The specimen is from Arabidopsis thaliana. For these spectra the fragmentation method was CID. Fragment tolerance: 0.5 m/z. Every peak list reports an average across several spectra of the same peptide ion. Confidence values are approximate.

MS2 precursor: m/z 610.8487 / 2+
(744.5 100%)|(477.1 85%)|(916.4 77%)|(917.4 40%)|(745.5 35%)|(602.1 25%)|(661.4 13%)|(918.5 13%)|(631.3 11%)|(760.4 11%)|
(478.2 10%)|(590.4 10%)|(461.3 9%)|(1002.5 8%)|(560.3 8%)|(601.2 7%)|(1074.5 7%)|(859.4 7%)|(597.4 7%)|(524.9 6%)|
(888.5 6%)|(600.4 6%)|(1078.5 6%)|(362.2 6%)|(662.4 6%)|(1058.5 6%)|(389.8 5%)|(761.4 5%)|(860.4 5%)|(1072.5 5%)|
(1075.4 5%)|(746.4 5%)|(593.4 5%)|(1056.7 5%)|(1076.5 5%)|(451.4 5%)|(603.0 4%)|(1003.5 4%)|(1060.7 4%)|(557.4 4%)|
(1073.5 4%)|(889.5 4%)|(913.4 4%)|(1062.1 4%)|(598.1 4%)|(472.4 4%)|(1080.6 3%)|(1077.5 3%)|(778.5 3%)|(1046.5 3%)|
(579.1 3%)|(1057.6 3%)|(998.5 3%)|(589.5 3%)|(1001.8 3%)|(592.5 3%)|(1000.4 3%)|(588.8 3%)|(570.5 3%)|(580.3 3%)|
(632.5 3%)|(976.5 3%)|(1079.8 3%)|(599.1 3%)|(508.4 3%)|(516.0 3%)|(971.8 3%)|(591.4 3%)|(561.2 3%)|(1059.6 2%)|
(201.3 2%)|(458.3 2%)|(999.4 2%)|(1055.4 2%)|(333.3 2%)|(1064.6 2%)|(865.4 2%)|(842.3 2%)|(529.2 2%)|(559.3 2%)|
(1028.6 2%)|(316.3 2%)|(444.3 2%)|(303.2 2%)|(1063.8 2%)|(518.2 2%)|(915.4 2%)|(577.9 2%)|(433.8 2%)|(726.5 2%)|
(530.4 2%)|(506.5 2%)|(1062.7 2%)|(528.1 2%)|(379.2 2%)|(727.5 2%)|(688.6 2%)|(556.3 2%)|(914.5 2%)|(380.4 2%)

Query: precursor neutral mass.
1219.683 Da, calculated as (m/z − 1.00728) × 2.

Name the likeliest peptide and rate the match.
[iTRAQ8plex]-GDLAVQTGR
Confidence in the match: confident

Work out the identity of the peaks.
y3+ (333.3), b1+ (362.2), y4+ (461.3), b2+ (477.1), b2+ iso1 (478.2), y5+ (560.3), y5+ iso1 (561.2), b3+ (590.4), b3+ iso1 (591.4), precursor-H2O++ (602.1), y6+ (631.3), y6+ iso1 (632.5), b4+ (661.4), b4+ iso1 (662.4), y7+ (744.5), y7+ iso1 (745.5), b5+ (760.4), b5+ iso1 (761.4), y8+ (859.4), b6+ (888.5), b6+ iso1 (889.5), b8-H2O+ (1028.6), b8+ (1046.5)

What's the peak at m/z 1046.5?
The identity of the m/z 1046.5 peak is b8+: the first 8 residues (GDLAVQTG), charge 1+.

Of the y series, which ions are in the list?
y3, y4, y5, y6, y7 and y8.

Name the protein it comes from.
Nucleoside diphosphate kinase II, chloroplastic (NDPK2, O64903), residues 185 to 193.